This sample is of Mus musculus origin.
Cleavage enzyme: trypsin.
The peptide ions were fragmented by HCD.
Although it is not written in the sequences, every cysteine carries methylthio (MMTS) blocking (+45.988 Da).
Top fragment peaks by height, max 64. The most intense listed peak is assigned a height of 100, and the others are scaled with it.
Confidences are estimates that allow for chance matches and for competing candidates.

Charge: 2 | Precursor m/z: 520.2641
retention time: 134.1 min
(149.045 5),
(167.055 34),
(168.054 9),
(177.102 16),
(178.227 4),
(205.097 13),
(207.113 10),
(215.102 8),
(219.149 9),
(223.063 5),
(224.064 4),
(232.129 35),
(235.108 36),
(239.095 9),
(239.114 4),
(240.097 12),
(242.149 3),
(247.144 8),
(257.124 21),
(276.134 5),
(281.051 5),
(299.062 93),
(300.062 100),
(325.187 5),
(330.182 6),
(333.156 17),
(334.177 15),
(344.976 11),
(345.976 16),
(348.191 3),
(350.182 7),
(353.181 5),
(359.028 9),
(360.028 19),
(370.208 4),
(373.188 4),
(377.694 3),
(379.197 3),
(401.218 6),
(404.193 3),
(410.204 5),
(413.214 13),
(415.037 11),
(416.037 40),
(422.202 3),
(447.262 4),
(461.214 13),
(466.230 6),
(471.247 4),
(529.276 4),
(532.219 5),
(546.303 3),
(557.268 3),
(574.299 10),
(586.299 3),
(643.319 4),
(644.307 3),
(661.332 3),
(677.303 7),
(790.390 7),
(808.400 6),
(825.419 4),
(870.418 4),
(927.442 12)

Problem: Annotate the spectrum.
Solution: a2 at 177.102, b2 at 205.097, y2-NH3 at 215.102, y2 at 232.129, b3 at 333.156, y3 at 379.197, b4 at 461.214, y4 at 466.230, a5 at 546.303, b5-NH3 at 557.268, b5 at 574.299, b6-H2O at 643.319, b6-NH3 at 644.307, b6 at 661.332, b7-H2O at 790.390, b7 at 808.400

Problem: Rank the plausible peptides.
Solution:
- GFQQISFVN	0.99

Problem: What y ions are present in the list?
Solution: y2, y3 and y4.